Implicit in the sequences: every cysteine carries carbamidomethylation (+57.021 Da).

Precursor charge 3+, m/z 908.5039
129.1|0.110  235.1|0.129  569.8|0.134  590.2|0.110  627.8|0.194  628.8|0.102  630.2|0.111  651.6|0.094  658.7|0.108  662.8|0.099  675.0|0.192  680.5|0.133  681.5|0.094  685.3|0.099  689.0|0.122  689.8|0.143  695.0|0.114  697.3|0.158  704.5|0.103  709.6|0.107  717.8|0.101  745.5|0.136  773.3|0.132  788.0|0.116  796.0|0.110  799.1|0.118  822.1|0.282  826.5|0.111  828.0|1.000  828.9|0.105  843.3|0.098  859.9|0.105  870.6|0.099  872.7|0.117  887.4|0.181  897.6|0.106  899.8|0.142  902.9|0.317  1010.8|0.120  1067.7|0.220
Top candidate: NKPHLNIGTIGHVDHGKTSLTAAITK (60%)
Measured neutral mass: 2722.490 Da
Annotated peaks: 129.1 y_1-H2O; 590.2 b_5; 704.5 b_6; 828.0 y_24+++; 859.9 b_25+++; 902.9 p-H2O+++; 1010.8 y_20++; 1067.7 y_21++

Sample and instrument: Organisms in this study: Rhizobium sp. Leaf68 and Sphingomonas sp. Leaf257. Digested with trypsin. Instrument: Orbitrap Fusion, HCD. MS2 resolution: low (0.5 m/z tolerance).